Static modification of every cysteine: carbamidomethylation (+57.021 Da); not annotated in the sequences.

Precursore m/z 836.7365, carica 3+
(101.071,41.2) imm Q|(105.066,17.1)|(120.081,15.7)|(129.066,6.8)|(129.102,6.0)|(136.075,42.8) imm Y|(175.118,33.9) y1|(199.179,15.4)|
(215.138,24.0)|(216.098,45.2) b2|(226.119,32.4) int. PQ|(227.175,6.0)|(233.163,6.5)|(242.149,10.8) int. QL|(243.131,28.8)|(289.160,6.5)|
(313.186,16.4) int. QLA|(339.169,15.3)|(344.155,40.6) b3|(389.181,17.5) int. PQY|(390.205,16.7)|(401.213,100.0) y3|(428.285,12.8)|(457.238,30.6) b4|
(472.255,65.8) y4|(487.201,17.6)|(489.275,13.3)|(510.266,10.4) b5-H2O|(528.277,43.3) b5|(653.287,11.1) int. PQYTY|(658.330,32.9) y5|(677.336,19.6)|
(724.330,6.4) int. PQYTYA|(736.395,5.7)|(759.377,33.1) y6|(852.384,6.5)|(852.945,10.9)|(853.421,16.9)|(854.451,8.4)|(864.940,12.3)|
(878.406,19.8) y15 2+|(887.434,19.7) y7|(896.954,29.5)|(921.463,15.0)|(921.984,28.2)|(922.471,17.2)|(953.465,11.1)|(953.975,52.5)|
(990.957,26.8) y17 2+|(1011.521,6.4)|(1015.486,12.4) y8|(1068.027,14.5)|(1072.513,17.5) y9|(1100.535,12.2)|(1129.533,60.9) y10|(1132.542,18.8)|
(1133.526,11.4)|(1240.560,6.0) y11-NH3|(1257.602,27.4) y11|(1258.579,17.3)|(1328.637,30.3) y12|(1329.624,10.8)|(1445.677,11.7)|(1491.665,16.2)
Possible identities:
- SQQLAPQYTYAQGGQQTWAPER - 0.99
Modified residues: none
Chemical formula: C110H162N32O36
Monoisotopic mass: 2507.1829 Da
Cleavages seen: 16 of 21
Taxon: Homo sapiens
Precursor neutral mass: 2507.188 Da
Order taken from the database: S1-Q2, P6-Q7, Y8-Y10, P20-E21

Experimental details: The sample was sourced from Homo sapiens. The sample: fraction: 03. The proteins had been digested by trypsin. Precursors were fragmented using HCD.